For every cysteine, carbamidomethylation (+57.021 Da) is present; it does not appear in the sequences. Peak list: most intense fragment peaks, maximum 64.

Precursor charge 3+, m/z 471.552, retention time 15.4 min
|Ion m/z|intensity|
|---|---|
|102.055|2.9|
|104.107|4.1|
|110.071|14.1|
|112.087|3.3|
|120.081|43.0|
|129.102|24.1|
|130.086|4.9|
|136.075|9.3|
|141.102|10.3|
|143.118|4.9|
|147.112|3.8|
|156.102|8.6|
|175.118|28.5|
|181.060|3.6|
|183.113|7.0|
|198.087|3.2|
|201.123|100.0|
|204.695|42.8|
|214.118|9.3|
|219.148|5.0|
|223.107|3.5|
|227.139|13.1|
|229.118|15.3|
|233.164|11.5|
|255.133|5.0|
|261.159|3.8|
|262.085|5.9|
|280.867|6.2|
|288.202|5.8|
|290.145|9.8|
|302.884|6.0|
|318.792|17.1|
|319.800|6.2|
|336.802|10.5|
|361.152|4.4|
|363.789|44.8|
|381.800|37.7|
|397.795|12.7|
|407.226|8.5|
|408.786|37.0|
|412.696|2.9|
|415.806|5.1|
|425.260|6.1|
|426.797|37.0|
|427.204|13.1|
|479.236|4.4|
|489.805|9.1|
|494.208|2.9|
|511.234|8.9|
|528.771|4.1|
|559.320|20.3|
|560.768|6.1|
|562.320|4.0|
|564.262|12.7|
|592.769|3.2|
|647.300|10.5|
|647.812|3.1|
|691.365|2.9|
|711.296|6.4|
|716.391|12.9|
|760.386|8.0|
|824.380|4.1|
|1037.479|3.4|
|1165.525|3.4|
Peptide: DIVNM(+15.99)LM(+15.99)HHDR, 0.99
Mods: oxidation on M5 and oxidation on M7
Formula: C57H93N19O19S2
Intensity explained: 31%
Backbone bonds with an ion: 7 of 10
Precursor neutral mass: 1411.634 Da
Residues whose order the peaks leave open: D1-I2, V3-M5
Peaks accounted for:
| m/z | ion |
|---|---|
| 110.071 | Imm-H |
| 112.087 | Imm-R-17 |
| 175.118 | y1 |
| 201.123 | a2 |
| 229.118 | b2 |
| 290.145 | y2 |
| 361.152 | int(VNM(+15.99)) |
| 412.696 | y6^2 |
| 427.204 | y3 |
| 560.768 | y9-64^2 |
| 564.262 | y4 |
| 592.769 | y9^2 |
| 647.300 | y5-64 |
| 711.296 | y5 |
| 760.386 | y6-64 |
| 824.380 | y6 |

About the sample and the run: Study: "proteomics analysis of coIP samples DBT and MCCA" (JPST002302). The sample material stems from Mus musculus. Sample conditions: genotype: wild type; treatment: IgG control pull-down. The peptides result from digestion with trypsin. Fragmentation: HCD; instrument: Q Exactive.